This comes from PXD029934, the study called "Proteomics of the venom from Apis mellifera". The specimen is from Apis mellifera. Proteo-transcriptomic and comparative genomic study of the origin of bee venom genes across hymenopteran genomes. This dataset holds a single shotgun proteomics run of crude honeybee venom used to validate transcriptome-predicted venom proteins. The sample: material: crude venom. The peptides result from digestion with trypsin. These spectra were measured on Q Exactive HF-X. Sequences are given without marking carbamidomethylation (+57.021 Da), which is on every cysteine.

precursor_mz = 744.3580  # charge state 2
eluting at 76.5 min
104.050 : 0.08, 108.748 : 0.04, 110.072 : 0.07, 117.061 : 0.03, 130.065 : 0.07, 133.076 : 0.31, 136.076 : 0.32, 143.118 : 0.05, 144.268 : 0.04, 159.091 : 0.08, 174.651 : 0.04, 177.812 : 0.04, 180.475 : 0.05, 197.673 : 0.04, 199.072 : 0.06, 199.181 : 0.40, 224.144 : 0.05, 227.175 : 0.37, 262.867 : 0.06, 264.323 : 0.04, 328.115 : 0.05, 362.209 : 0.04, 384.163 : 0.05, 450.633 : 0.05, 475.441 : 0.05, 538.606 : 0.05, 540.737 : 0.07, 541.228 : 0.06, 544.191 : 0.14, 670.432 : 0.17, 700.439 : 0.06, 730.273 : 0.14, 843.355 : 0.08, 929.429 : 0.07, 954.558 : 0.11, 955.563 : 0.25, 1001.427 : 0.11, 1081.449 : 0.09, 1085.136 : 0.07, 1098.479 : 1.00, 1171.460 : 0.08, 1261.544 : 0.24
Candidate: IIYPGTLWCGHGN (99%)
Elemental formula: C68H98N18O18S; Explained intensity: 61%; Protein: Phospholipase A2 (P00630); Location: 34-46; Organism: Apis mellifera
Annotation: 1098.48 is y10+; 199.18 is a2+; 227.18 is b2+; 136.08 is Y immonium; 1261.54 is y11+; 730.27 is y6+; 544.19 is y5+; 1001.43 is y9+; 1081.45 is y10-NH3+; 843.36 is y7+; 159.09 is W immonium; 540.74 is y10-H2O++; 110.07 is H immonium; 541.23 is y10-NH3++; 384.16 is y4+